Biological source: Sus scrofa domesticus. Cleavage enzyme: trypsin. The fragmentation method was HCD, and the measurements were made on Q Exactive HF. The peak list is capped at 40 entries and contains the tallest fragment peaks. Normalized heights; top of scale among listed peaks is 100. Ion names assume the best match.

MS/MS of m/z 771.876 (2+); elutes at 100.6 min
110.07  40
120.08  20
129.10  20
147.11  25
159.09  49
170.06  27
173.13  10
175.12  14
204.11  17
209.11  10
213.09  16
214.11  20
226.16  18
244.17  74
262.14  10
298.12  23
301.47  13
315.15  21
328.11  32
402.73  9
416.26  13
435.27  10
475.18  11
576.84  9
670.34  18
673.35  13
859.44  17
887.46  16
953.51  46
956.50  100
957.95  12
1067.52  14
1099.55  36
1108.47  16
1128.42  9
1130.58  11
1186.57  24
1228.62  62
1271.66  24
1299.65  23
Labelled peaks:
m/z 175.12: y1+ +R
m/z 416.26: y4+ +ALG
m/z 673.35: y6+ +EQ
m/z 859.44: y7+ +W
m/z 956.50: y8+ +P
m/z 1228.62: y11+ +GSQ
m/z 315.15: b2+ +WQ
m/z 1067.52: y9-NH3+
m/z 298.12: b2-NH3+
m/z 159.09: immonium W
ID: WQGSQPWEQALGR
Confidence: high
Other contenders: -
Modifications: none
Monoisotopic mass: 1541.7375 Da
Matched intensity: 34%
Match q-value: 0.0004
Measured neutral mass: 1541.737 Da
Order taken from the database: W1-Q2, G3-Q5, E8-Q9, A10-G12